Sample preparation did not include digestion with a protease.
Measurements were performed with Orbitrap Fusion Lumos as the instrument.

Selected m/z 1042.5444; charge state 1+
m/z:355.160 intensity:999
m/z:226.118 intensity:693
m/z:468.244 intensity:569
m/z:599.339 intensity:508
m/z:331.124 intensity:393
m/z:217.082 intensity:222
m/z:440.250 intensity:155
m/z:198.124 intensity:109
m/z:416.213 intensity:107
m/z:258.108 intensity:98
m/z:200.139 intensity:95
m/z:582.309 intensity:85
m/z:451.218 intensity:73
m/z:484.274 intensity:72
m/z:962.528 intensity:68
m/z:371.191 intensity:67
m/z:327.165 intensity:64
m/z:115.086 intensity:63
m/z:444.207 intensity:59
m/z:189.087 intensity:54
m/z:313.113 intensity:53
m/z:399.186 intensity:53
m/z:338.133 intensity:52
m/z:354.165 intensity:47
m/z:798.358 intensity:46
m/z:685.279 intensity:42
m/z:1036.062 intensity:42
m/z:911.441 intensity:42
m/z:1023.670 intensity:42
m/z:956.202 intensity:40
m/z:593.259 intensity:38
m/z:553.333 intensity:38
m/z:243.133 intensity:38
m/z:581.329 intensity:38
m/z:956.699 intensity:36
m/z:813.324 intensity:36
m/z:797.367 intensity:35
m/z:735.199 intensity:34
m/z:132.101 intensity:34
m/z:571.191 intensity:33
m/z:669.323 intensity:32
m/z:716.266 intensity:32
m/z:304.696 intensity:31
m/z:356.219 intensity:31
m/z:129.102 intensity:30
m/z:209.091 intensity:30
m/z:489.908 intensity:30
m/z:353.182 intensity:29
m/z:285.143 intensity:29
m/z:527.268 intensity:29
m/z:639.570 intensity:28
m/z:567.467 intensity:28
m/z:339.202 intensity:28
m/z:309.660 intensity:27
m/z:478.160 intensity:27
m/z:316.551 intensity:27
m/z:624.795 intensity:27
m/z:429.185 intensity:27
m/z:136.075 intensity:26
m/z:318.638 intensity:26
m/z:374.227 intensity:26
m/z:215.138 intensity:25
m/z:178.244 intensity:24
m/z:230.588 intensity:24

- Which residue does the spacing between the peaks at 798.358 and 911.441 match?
  A difference of 113.083 is observed; it matches leucine or isoleucine (L/I), residue mass 113.084.

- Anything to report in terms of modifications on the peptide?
  No modification to report.

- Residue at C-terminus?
  Leucine or isoleucine (L/I).

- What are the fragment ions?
  132.101 y1 +L; 374.227 y3 +EL; 599.339 y5 +PQ; 217.082 b2 +SE; 331.124 b3 +N; 444.207 b4 +I; 669.323 b6 +PQ; 798.358 b7 +E; 911.441 b8 +L; 356.219 y3-H2O; 484.274 y4-H2O; 581.329 y5-H2O; 582.309 y5-NH3; 189.087 a2; 416.213 a4; 339.202 int. IPQ; 353.182 int. QEL-H2O; 355.160 int. PQE; 371.191 int. QEL; 468.244 int. IPQE

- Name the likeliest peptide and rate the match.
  {"SENIPQELL": "99%"}

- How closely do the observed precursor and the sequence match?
  Calculated m/z 1042.5415 implies an error of +2.8 ppm.

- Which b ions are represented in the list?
  b2, b3, b4, b6, b7 and b8.